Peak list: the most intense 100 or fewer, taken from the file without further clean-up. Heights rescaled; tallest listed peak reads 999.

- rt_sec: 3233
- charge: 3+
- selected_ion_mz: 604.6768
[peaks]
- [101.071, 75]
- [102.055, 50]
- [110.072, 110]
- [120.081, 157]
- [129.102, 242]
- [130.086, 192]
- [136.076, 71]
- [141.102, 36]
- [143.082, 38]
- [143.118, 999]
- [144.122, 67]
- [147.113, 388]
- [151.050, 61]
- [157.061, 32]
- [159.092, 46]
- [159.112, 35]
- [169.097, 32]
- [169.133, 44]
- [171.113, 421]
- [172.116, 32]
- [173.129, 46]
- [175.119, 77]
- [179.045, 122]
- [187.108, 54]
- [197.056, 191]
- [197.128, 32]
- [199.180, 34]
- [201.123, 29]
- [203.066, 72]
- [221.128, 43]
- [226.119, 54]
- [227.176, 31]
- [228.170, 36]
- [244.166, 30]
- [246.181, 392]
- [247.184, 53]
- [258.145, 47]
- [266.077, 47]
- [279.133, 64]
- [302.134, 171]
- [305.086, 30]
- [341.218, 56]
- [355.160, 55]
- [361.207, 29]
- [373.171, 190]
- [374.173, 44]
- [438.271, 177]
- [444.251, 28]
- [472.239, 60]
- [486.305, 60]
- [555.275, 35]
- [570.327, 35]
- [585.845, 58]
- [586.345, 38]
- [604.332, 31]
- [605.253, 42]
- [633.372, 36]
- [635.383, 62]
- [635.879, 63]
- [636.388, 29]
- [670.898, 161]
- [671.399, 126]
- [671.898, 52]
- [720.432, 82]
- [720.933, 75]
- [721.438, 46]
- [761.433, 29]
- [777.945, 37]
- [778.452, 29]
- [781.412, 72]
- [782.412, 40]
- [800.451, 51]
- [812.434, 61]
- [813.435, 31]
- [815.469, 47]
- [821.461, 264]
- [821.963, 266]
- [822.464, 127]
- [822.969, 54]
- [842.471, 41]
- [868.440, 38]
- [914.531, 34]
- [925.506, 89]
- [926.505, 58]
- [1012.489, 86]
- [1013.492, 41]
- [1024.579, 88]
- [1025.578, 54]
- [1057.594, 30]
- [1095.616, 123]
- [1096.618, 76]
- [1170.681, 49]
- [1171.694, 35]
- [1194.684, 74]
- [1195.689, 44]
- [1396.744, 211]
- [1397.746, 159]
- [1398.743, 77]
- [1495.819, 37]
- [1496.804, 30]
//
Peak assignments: y1-H2O 129.102, y1-NH3 130.086, internal AA 143.082, a2 143.118, a2+i 144.122, y1 147.113, internal VS-CO 159.112, internal VS-H2O 169.097, internal PV-CO 169.133, b2 171.113, b2+i 172.116, internal VS 187.108, internal PV 197.128, internal SD 203.066, y2-H2O 228.170, y2 246.181, y2+i 247.184, b3 258.145, internal VSD 302.134, b4-H2O 355.160, y3 361.207, b4 373.171, b4+i 374.173, b5 472.239, internal PVAATD 555.275, y11(2+) 585.845, y11(2+)+i 586.345, y12(2+) 635.383, y12(2+)+i 635.879, y13(2+) 670.898, y13(2+)+i 671.399, y13(2+)+2i 671.898, y14(2+) 720.432, y14(2+)+i 720.933, y14(2+)+2i 721.438, y15(2+) 777.945, y15(2+)+i 778.452, y8 800.451, y16(2+) 821.461, y16(2+)+i 821.963, y16(2+)+2i 822.464, y16(2+)+3i 822.969, y10 1057.594, y11 1170.681, y11+i 1171.694
Call: AVSDVAVLTRPVAATDVK
Estimated confidence: very strong
Next best: none
Mods: none
Precursor mass error: -3.7 ppm
Cleavages seen: 11 of 17
From protein: LD24793p (Ref1, Q9V3E7)
Protein positions: 184-201
Protein's organism: Drosophila melanogaster
Peptide ends: one end was not made by the enzyme
Residues the ladder does not order: A1-V2, T9-R10, P11-T15

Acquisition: The sample comes from Drosophila melanogaster. Proteins were proteolysed with trypsin. Setup: Q Exactive, HCD.